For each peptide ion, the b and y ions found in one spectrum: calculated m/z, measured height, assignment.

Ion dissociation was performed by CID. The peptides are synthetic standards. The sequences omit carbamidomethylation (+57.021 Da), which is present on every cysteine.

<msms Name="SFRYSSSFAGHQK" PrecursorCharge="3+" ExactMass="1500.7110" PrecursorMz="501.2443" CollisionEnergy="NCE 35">
<data>
  <Peak mz="147.113" intensity="1.4" ion="y1"/>
  <Peak mz="196.108" intensity="0.4" ion="b3(2+)"/>
  <Peak mz="235.108" intensity="6.6" ion="b2"/>
  <Peak mz="235.130" intensity="6.6" ion="y4(2+)"/>
  <Peak mz="270.648" intensity="16.1" ion="y5(2+)"/>
  <Peak mz="275.171" intensity="15.4" ion="y2"/>
  <Peak mz="277.640" intensity="1.3" ion="b4(2+)"/>
  <Peak mz="321.156" intensity="2.2" ion="b5(2+)"/>
  <Peak mz="344.182" intensity="23.0" ion="y6(2+)"/>
  <Peak mz="364.672" intensity="2.2" ion="b6(2+)"/>
  <Peak mz="387.698" intensity="17.6" ion="y7(2+)"/>
  <Peak mz="391.209" intensity="5.3" ion="b3"/>
  <Peak mz="408.188" intensity="6.9" ion="b7(2+)"/>
  <Peak mz="412.230" intensity="20.8" ion="y3"/>
  <Peak mz="431.214" intensity="6.2" ion="y8(2+)"/>
  <Peak mz="469.252" intensity="93.9" ion="y4"/>
  <Peak mz="481.722" intensity="14.8" ion="b8(2+)"/>
  <Peak mz="517.241" intensity="6.5" ion="b9(2+)"/>
  <Peak mz="540.289" intensity="100.0" ion="y5"/>
  <Peak mz="545.751" intensity="4.5" ion="b10(2+)"/>
  <Peak mz="554.272" intensity="4.1" ion="b4"/>
  <Peak mz="556.262" intensity="3.3" ion="y10(2+)"/>
  <Peak mz="614.281" intensity="33.9" ion="b11(2+)"/>
  <Peak mz="634.313" intensity="11.3" ion="y11(2+)"/>
  <Peak mz="641.304" intensity="16.1" ion="b5"/>
  <Peak mz="678.310" intensity="24.5" ion="b12(2+)"/>
  <Peak mz="687.357" intensity="53.1" ion="y6"/>
  <Peak mz="707.847" intensity="2.9" ion="y12(2+)"/>
  <Peak mz="728.336" intensity="21.2" ion="b6"/>
  <Peak mz="774.389" intensity="10.8" ion="y7"/>
  <Peak mz="815.368" intensity="43.3" ion="b7"/>
  <Peak mz="861.421" intensity="1.4" ion="y8"/>
  <Peak mz="962.437" intensity="14.4" ion="b8"/>
  <Peak mz="1033.474" intensity="2.8" ion="b9"/>
  <Peak mz="1090.495" intensity="6.0" ion="b10"/>
</data>
</msms>

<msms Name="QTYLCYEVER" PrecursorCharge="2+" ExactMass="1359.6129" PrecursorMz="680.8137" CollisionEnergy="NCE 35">
<data>
  <Peak mz="230.114" intensity="4.4" ion="b2"/>
  <Peak mz="304.162" intensity="14.3" ion="y2"/>
  <Peak mz="348.172" intensity="1.2" ion="y5(2+)"/>
  <Peak mz="393.177" intensity="4.5" ion="b3"/>
  <Peak mz="403.230" intensity="24.7" ion="y3"/>
  <Peak mz="428.187" intensity="2.4" ion="y6(2+)"/>
  <Peak mz="484.729" intensity="13.6" ion="y7(2+)"/>
  <Peak mz="506.261" intensity="16.4" ion="b4"/>
  <Peak mz="532.273" intensity="37.7" ion="y4"/>
  <Peak mz="566.261" intensity="15.4" ion="y8(2+)"/>
  <Peak mz="616.784" intensity="2.3" ion="y9(2+)"/>
  <Peak mz="666.292" intensity="2.1" ion="b5"/>
  <Peak mz="695.336" intensity="70.5" ion="y5"/>
  <Peak mz="829.355" intensity="1.8" ion="b6"/>
  <Peak mz="855.367" intensity="100.0" ion="y6"/>
  <Peak mz="958.398" intensity="2.3" ion="b7"/>
  <Peak mz="968.451" intensity="28.3" ion="y7"/>
  <Peak mz="1057.466" intensity="1.2" ion="b8"/>
  <Peak mz="1131.514" intensity="27.1" ion="y8"/>
  <Peak mz="1186.509" intensity="2.4" ion="b9"/>
  <Peak mz="1232.562" intensity="1.0" ion="y9"/>
</data>
</msms>

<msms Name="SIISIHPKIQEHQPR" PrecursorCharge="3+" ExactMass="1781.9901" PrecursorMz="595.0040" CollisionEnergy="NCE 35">
<data>
  <Peak mz="175.119" intensity="0.7" ion="y1"/>
  <Peak mz="201.123" intensity="5.0" ion="b2"/>
  <Peak mz="269.148" intensity="1.8" ion="y4(2+)"/>
  <Peak mz="272.172" intensity="2.1" ion="y2"/>
  <Peak mz="314.207" intensity="1.9" ion="b3"/>
  <Peak mz="326.195" intensity="0.4" ion="b6(2+)"/>
  <Peak mz="397.699" intensity="0.5" ion="y6(2+)"/>
  <Peak mz="400.230" intensity="1.5" ion="y3"/>
  <Peak mz="401.239" intensity="1.9" ion="b4"/>
  <Peak mz="454.241" intensity="2.0" ion="y7(2+)"/>
  <Peak mz="495.311" intensity="1.4" ion="b9(2+)"/>
  <Peak mz="514.324" intensity="1.0" ion="b5"/>
  <Peak mz="518.288" intensity="2.2" ion="y8(2+)"/>
  <Peak mz="537.289" intensity="5.7" ion="y4"/>
  <Peak mz="559.340" intensity="1.5" ion="b10(2+)"/>
  <Peak mz="566.815" intensity="14.8" ion="y9(2+)"/>
  <Peak mz="623.861" intensity="1.4" ion="b11(2+)"/>
  <Peak mz="635.344" intensity="30.6" ion="y10(2+)"/>
  <Peak mz="651.382" intensity="4.1" ion="b6"/>
  <Peak mz="666.332" intensity="1.8" ion="y5"/>
  <Peak mz="691.886" intensity="12.6" ion="y11(2+)"/>
  <Peak mz="692.391" intensity="12.6" ion="b12(2+)"/>
  <Peak mz="735.402" intensity="58.6" ion="y12(2+)"/>
  <Peak mz="748.435" intensity="0.4" ion="b7"/>
  <Peak mz="756.420" intensity="2.1" ion="b13(2+)"/>
  <Peak mz="791.944" intensity="100.0" ion="y13(2+)"/>
  <Peak mz="794.390" intensity="2.3" ion="y6"/>
  <Peak mz="848.486" intensity="0.4" ion="y14(2+)"/>
  <Peak mz="876.530" intensity="0.7" ion="b8"/>
  <Peak mz="907.474" intensity="1.5" ion="y7"/>
  <Peak mz="989.614" intensity="0.5" ion="b9"/>
  <Peak mz="1035.569" intensity="1.5" ion="y8"/>
  <Peak mz="1117.673" intensity="0.1" ion="b10"/>
  <Peak mz="1132.622" intensity="3.0" ion="y9"/>
  <Peak mz="1246.715" intensity="0.2" ion="b11"/>
</data>
</msms>

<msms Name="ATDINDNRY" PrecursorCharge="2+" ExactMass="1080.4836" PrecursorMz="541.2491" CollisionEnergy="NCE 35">
<data>
  <Peak mz="173.092" intensity="5.4" ion="b2"/>
  <Peak mz="182.081" intensity="6.1" ion="y1"/>
  <Peak mz="284.130" intensity="0.2" ion="y4(2+)"/>
  <Peak mz="288.119" intensity="22.7" ion="b3"/>
  <Peak mz="338.182" intensity="5.6" ion="y2"/>
  <Peak mz="341.151" intensity="0.8" ion="y5(2+)"/>
  <Peak mz="397.693" intensity="1.5" ion="y6(2+)"/>
  <Peak mz="401.203" intensity="21.4" ion="b4"/>
  <Peak mz="450.712" intensity="15.3" ion="b8(2+)"/>
  <Peak mz="452.225" intensity="29.4" ion="y3"/>
  <Peak mz="455.207" intensity="12.6" ion="y7(2+)"/>
  <Peak mz="505.731" intensity="7.0" ion="y8(2+)"/>
  <Peak mz="515.246" intensity="13.4" ion="b5"/>
  <Peak mz="567.252" intensity="26.8" ion="y4"/>
  <Peak mz="630.273" intensity="10.8" ion="b6"/>
  <Peak mz="681.295" intensity="100.0" ion="y5"/>
  <Peak mz="744.316" intensity="0.9" ion="b7"/>
  <Peak mz="794.379" intensity="20.4" ion="y6"/>
  <Peak mz="900.417" intensity="9.1" ion="b8"/>
  <Peak mz="909.406" intensity="40.1" ion="y7"/>
  <Peak mz="1010.454" intensity="0.5" ion="y8"/>
</data>
</msms>